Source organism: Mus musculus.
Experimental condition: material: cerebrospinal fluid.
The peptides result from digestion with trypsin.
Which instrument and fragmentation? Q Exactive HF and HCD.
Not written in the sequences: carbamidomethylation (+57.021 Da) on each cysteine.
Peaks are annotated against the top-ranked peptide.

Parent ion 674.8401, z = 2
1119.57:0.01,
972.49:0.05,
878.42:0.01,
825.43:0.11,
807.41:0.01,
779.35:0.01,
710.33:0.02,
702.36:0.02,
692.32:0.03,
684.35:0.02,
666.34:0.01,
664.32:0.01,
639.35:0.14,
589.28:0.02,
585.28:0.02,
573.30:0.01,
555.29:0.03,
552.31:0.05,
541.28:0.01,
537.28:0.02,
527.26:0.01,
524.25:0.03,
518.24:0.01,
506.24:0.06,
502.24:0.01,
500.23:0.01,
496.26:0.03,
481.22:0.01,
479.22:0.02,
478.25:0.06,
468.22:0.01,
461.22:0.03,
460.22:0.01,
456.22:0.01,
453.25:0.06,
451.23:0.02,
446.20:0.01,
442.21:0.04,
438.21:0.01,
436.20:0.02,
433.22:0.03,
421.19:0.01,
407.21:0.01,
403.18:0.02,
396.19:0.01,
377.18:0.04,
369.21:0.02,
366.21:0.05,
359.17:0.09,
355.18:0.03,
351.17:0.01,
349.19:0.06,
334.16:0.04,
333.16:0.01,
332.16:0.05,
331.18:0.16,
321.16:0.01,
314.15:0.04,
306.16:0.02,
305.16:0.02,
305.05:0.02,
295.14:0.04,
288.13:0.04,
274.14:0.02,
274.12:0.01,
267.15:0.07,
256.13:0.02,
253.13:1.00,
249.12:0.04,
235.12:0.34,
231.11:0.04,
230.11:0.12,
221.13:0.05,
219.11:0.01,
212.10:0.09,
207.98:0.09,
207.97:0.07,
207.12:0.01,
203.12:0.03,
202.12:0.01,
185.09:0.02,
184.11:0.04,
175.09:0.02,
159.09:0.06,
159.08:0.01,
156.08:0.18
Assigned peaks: y1 = 156.08, internal GT = 159.08, immonium W = 159.09, a3 = 202.12, b3-H2O = 212.10, internal TF-CO = 221.13, b3 = 230.11, internal TF-H2O = 231.11, y2-H2O = 235.12, internal TF = 249.12, y2 = 253.13, internal SVS-H2O = 256.13, internal FF-CO = 267.15, internal WS = 274.12, internal SVS = 274.14, internal FF = 295.14, internal FW-CO = 306.16, internal FW = 334.16, a4 = 349.19, b4-H2O = 359.17, y3 = 366.21, b4 = 377.18, internal TFF = 396.19, internal FWS-H2O = 403.18, internal FWS = 421.19, y4 = 453.25, internal WSVS = 460.22, internal FFW = 481.22, a5 = 496.26, b5-H2O = 506.24, b5 = 524.25, y5 = 552.31, y6 = 639.35, b6-H2O = 692.32, b6 = 710.33, b7-H2O = 779.35, y7-H2O = 807.41, y7 = 825.43, b8-H2O = 878.42, y8 = 972.49, y9 = 1119.57
Peptide call: AGTFFWSVSIPH, 99%
PTMs: none | Elemental formula: C66H89N15O16 | Calculated mass: 1347.6612 Da | Precursor mass error: +3.3 ppm | Explained intensity: 72% | Bonds covered: 9 of 11 | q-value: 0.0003 | Taxon: Mus musculus | Precursor neutral mass: 1347.666 Da | Termini: one end was not made by the enzyme | Residues the ladder does not order: A1-T3